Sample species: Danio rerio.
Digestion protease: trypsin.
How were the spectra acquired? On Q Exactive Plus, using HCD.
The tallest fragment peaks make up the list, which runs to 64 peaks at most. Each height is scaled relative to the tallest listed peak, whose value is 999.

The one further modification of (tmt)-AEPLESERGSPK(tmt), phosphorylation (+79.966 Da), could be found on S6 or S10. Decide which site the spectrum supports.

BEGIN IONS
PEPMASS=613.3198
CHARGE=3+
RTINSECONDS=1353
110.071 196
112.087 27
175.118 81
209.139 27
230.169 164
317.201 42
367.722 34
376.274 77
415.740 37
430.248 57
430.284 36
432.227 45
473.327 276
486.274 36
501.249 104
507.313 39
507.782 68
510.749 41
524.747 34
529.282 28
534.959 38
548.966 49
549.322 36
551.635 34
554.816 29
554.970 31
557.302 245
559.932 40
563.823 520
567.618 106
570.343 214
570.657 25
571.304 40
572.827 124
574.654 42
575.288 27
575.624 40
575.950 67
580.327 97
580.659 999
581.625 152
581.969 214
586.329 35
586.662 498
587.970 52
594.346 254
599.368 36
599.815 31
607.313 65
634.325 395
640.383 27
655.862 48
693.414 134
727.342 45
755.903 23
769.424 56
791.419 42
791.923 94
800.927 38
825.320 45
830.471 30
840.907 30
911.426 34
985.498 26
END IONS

The site is S10, that is, (tmt)-AEPLESERGS(ph)PK(tmt). When tested against b8++ at 571.304, b9++ at 599.815 and b7 at 985.498, the placement at S10 holds and the placement at S6 does not.

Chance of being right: 99%
Peak labels: y1 (376.274); y2 (473.327); b2 (430.248); b4 (640.383); b5 (769.424); b7 (985.498); b8++ (571.304); b9++ (599.815); y4-H3PO4 (599.368); y7-H3PO4++ (486.274); y10-H3PO4++ (655.862); b10-H3PO4++ (634.325); precursor-H3PO4+++ (580.659); precursor-H2O+++ (607.313); immonium R-NH3 (112.087); whole tag (230.169)